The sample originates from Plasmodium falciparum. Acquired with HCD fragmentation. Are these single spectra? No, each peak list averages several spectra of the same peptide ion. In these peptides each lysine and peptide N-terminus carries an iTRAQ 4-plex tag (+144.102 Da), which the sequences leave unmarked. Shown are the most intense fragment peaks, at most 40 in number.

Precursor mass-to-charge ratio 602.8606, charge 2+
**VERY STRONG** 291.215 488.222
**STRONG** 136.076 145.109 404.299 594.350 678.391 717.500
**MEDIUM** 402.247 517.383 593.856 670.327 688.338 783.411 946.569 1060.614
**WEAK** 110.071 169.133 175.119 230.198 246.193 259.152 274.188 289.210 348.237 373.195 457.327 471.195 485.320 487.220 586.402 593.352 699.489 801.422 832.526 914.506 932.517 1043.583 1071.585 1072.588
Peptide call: NNDLSLLK (prob. 0.99)
PTMs: only the fixed ones
Elemental formula: C47[13C]6H93N13[15N]2O16
Explained intensity: 72%
Assignments: 488.22 b3 | 291.22 y1 | 404.30 y2 | 717.50 y5 | 594.35 p-17^2 | 145.11 cleaved tag | 517.38 y3 | 593.86 p-18^2 | 670.33 b5-18 | 783.41 b6-18 | 688.34 b5 | 946.57 y7 | 801.42 b6 | 832.53 y6 | 373.20 b2 | 471.20 b3-17 | 914.51 b7 | 259.15 b1 | 274.19 y1-17 | 699.49 y5-18 | 586.40 y4-18